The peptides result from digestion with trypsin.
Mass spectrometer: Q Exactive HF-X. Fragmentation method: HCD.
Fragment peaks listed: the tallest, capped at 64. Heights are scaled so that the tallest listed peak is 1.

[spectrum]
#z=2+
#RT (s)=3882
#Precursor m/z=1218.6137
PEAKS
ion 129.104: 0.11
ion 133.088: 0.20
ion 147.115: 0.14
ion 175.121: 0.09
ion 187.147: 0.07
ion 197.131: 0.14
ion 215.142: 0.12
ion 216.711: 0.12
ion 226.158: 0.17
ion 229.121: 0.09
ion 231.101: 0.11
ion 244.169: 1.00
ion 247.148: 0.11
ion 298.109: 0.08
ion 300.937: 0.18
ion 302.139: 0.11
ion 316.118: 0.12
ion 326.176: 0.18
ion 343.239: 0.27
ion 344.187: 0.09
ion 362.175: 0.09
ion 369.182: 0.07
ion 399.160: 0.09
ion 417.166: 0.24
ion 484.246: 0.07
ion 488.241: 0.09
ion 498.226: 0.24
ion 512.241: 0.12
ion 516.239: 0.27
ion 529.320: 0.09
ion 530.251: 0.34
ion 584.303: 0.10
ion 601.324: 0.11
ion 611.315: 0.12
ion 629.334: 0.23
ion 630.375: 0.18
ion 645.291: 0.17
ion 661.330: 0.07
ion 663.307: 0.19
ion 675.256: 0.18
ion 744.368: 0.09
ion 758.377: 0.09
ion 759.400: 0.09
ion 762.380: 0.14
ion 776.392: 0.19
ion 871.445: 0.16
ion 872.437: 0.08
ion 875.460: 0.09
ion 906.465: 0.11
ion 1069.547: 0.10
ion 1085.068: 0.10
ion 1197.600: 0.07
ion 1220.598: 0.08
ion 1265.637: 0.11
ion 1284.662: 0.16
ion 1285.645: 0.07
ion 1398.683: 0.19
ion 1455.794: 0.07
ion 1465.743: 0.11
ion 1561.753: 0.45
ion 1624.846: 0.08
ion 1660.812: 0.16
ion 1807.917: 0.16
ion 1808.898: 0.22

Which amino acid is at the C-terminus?
K, lysine.

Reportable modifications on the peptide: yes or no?
No, none.

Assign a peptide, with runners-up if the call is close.
ITEADVFVYNSQYFETWVPK (confidence 99%)

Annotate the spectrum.
129.104 -> y(1)-H2O, 147.115 -> y(1), 187.147 -> a(2), 197.131 -> b(2)-H2O, 215.142 -> b(2), 226.158 -> y(2)-H2O, 231.101 -> internal TE, 244.169 -> y(2), 247.148 -> internal VF, 298.109 -> internal EAD-H2O, 302.139 -> internal TEA, 316.118 -> internal EAD, 326.176 -> b(3)-H2O, 343.239 -> y(3), 344.187 -> b(3), 362.175 -> internal DVF, 417.166 -> internal TEAD, 512.241 -> b(5)-H2O, 529.320 -> y(4), 530.251 -> b(5), 611.315 -> b(6)-H2O, 630.375 -> y(5), 758.377 -> b(7)-H2O, 776.392 -> b(7), 875.460 -> b(8), 1069.547 -> y(8), 1197.600 -> y(9), 1398.683 -> y(11), 1561.753 -> y(12), 1660.812 -> y(13)

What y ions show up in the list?
y1, y2, y3, y4, y5, y8, y9, y11, y12 and y13.

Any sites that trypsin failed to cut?
The peptide contains none.

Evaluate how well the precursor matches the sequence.
Calc. m/z 1218.5915, error +18.2 ppm.

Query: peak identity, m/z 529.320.
Peak at m/z 529.320, assigned y(4): the last 4 residues (WVPK), charge 1+.